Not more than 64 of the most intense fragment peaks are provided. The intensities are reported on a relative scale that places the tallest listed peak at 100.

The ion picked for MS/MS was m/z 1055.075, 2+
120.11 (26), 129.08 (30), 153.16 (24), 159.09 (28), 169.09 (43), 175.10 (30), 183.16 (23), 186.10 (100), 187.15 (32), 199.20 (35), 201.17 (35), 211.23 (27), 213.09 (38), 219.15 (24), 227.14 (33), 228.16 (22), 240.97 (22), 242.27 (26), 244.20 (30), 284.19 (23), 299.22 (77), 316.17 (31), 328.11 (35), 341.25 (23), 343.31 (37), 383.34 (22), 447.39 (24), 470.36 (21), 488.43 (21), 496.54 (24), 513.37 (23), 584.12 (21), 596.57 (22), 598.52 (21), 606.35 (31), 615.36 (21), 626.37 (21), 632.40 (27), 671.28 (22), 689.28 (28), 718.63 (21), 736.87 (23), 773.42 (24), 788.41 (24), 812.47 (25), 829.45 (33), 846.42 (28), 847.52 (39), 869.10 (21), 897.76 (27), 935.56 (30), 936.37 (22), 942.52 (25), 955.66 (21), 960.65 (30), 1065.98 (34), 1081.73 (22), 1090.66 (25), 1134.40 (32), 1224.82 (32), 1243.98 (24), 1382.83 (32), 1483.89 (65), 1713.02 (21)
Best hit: GQIVDITSATYILQLSGTTK, 0.90
Modified residues: none; Explained intensity: 28%; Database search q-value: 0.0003; Source protein: Acetolactate synthase small subunit (ilvH, P57320); Observed mass: 2108.135 Da; Stretches of unproven order: G1-Q2, V4-D5, S8-A9, T10-Y11, L13-Q14, L15-K20
Annotated peaks: y6 at 606.35; y8 at 847.52; y9 at 960.65; y11 at 1224.82; y13 at 1382.83; y14 at 1483.89; b2 at 186.10; b3 at 299.22; b5 at 513.37; b6 at 626.37; y1-H2O at 129.08; b2-NH3 at 169.09

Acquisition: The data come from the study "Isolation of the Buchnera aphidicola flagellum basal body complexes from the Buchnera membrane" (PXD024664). The sample was obtained from Buchnera aphidicola str. APS (Acyrthosiphon pisum). The sample: strain: APS (symbiont of Acyrthosiphon pisum); material: Buchnera cells isolated from pea aphids; host: Acyrthosiphon pisum line LSR1, 4th instar. Proteolysis: trypsin. For these measurements the instrument was Orbitrap Fusion. Fragment m/z values are accurate only to about 0.5.